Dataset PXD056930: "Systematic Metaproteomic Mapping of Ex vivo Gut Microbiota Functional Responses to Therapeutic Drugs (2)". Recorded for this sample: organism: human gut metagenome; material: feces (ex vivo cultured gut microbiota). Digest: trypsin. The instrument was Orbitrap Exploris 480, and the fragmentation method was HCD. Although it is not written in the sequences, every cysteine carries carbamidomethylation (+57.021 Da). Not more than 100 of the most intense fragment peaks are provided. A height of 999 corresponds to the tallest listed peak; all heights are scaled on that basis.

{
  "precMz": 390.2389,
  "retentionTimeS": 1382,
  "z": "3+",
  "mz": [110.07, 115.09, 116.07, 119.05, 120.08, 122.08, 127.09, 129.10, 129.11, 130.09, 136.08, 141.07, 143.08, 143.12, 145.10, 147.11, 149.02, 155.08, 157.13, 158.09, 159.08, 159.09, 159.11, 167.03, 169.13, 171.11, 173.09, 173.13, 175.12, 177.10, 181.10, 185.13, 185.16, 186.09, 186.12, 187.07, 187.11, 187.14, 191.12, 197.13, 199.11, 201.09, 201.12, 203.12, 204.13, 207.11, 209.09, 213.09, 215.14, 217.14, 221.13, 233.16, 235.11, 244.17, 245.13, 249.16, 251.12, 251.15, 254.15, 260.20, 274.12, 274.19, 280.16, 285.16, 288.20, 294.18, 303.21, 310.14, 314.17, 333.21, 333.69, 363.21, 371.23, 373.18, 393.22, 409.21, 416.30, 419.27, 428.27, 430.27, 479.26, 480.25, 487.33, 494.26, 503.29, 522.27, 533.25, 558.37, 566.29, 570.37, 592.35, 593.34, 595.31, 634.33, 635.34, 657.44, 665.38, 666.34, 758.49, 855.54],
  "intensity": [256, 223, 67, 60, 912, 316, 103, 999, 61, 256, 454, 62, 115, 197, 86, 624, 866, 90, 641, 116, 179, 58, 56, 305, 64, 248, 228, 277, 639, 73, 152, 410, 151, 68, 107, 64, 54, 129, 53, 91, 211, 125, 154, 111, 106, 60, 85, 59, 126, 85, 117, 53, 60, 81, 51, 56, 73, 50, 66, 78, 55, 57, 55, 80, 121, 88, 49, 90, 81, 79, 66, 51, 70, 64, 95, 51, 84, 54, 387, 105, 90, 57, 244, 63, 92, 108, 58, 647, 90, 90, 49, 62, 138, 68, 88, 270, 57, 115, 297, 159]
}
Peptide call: LAEPTVAALRK
Match probability: 99%
Modifications: none; Monoisotopic mass: 1167.6976 Da; Error: -2.3 ppm; Explained intensity: 34%; Bonds covered: 9 of 10; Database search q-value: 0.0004; Measured neutral mass: 1167.695 Da; Order not fixed by the main ion series: L1-A2
Fragment assignments:
129.10	y1-H2O+
558.37	y5+
157.13	a2+
147.11	y1+
185.13	b2+
428.27	y8++
758.49	y7+
657.44	y6+
130.09	y1-NH3+
487.33	y4+
855.54	y8+
503.29	b10-NH3++
416.30	y3+
314.17	b3+
371.23	y7-NH3++
494.26	b5-H2O+
129.11	R immonium
419.27	y8-H2O++
303.21	y2+